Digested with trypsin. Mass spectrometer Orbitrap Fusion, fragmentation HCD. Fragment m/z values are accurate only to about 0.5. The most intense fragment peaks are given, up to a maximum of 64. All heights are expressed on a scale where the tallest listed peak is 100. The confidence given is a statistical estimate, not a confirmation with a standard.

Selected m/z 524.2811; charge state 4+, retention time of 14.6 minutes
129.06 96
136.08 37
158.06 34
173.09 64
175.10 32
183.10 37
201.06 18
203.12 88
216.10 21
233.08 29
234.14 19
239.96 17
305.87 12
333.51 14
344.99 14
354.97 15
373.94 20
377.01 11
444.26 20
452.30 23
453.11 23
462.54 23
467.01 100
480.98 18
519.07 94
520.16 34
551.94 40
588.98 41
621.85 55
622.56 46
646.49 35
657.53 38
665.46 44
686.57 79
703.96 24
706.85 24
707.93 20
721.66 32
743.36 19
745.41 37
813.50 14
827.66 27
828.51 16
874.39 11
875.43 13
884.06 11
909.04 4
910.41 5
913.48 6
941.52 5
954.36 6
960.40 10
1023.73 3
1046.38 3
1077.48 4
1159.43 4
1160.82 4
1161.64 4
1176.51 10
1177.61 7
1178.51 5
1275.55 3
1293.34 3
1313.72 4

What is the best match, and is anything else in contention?
MVPIKIVHSESQPEKESR
How sure: 99%
Competing matches: none found

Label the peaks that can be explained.
175.10 = y1, 519.07 = y4, 745.41 = y6, 960.40 = y8, 480.98 = y8(2+), 1176.51 = y10, 588.98 = y10(2+), 1313.72 = y11, 657.53 = y11(2+), 706.85 = y12(2+), 827.66 = y14(2+), 551.94 = y14(3+), 884.06 = y15(2+), 1159.43 = y10-NH3, 203.12 = a2, 875.43 = y15-NH3(2+) or y15-H2O(2+), 520.16 = y4 iso1, 1177.61 = y10 iso1

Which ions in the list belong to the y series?
y1, y4, y6, y8, y10, y11, y12, y14 and y15.

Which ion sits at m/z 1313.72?
Identity of m/z 1313.72: y11 - the last 11 residues (HSESQPEKESR), charge 1+.

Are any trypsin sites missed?
2: after K5 and K15.